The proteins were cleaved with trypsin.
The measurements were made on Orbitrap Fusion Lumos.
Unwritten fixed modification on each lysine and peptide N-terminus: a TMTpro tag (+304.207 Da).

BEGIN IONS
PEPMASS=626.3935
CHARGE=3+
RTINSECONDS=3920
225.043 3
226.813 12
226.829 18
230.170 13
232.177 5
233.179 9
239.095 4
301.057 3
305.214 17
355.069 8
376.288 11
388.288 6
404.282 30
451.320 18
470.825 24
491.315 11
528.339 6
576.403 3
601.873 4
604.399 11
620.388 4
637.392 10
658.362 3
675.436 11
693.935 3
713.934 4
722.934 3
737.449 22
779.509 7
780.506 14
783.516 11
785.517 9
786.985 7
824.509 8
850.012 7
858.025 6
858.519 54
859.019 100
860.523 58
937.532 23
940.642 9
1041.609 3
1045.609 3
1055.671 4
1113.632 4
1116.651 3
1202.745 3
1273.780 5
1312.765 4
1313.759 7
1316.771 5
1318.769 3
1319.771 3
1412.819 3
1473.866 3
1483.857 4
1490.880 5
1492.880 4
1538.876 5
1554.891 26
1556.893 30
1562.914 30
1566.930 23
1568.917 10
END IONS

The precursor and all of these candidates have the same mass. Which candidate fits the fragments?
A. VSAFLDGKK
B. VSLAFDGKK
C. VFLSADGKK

It is B, VSLAFDGKK. Matched b and y fragment ions: 12 for A, 17 for B and 10 for C.

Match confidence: confident
Fragment assignments: 305.21 is tag ion | 376.29 is a1 | 404.28 is b1 | 451.32 is y1 | 470.83 is y3(2+) | 491.32 is b2 | 528.34 is y4(2+) | 576.40 is a3 | 601.87 is y5(2+) | 604.40 is b3 | 620.39 is precursor-H2O(3+) | 637.39 is y6(2+) | 675.44 is b4 | 693.94 is y7(2+) | 713.93 is b8(2+) | 737.45 is y8(2+) | 937.53 is b6 | 940.64 is y3 | 1055.67 is y4 | 1202.75 is y5 | 1273.78 is y6